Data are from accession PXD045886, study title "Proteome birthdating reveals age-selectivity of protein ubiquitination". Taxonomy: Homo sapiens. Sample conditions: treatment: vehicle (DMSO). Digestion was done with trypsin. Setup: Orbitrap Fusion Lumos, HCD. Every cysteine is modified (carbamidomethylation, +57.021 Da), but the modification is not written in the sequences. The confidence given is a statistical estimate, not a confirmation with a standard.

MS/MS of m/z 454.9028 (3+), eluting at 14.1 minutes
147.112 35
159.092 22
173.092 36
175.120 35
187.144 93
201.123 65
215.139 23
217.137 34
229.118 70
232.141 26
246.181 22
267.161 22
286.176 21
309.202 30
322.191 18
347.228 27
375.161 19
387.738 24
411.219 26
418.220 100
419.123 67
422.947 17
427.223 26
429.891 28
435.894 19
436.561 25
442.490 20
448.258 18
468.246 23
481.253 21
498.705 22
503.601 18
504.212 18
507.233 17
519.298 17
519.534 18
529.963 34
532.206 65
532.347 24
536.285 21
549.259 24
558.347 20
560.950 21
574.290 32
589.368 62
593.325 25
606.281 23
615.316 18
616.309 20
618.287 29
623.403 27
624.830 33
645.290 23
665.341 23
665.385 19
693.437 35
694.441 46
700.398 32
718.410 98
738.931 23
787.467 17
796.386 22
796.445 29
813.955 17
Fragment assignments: {"147.112": "y1 +K", "246.181": "y2 +V", "347.228": "y3 +T", "589.368": "y4 +K[GG]", "718.410": "y5 +E", "419.123": "b3 +CEE", "532.206": "b4 +L", "645.290": "b5 +L", "700.398": "y5-H2O", "593.325": "y9-NH3++", "504.212": "a4"}
Candidates, best first: {"CEELLEK[GG]TVK": 0.99}
Mods: a diglycine remnant of ubiquitin on K7
Molecular formula: C57H99N15O21S
Precursor mass error: +0.4 ppm
From protein: Core histone macro-H2A.1 (MACROH2A1, O75367)
Protein's organism: Homo sapiens
Measured neutral mass: 1361.687 Da